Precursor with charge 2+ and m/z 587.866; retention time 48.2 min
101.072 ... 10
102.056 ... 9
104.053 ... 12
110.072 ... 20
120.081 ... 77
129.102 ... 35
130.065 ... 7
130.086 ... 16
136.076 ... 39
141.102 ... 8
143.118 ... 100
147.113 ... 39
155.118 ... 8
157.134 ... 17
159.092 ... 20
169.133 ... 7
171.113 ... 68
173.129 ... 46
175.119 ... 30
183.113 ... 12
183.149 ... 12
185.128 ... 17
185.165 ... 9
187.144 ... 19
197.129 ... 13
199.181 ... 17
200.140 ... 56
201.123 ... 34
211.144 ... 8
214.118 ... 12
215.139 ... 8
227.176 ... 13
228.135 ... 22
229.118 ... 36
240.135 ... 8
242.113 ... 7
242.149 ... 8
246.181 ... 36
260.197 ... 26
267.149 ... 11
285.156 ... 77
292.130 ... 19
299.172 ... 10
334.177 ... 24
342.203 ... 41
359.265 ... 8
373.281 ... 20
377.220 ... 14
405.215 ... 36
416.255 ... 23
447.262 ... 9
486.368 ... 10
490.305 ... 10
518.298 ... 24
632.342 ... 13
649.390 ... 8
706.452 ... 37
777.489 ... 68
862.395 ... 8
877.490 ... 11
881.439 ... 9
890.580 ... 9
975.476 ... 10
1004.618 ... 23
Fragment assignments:
129.102 → y1-H2O
130.086 → y1-NH3
136.076 → Y immonium
143.118 → a2
147.113 → y1
171.113 → b2
242.149 → internal IAG
260.197 → y2
267.149 → b3-H2O
285.156 → b3
292.130 → internal AGY
299.172 → internal NIA
334.177 → internal GYL
373.281 → y3
405.215 → internal IAGY
447.262 → internal GYLI
486.368 → y4
706.452 → y6
777.489 → y7
890.580 → y8
1004.618 → y9
Possible identities:
* AVNIAGYLILK (0.99)
Order taken from the database: A1-V2, G6-Y7

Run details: Peptides were generated by digestion with trypsin. The instrument used was Q Exactive.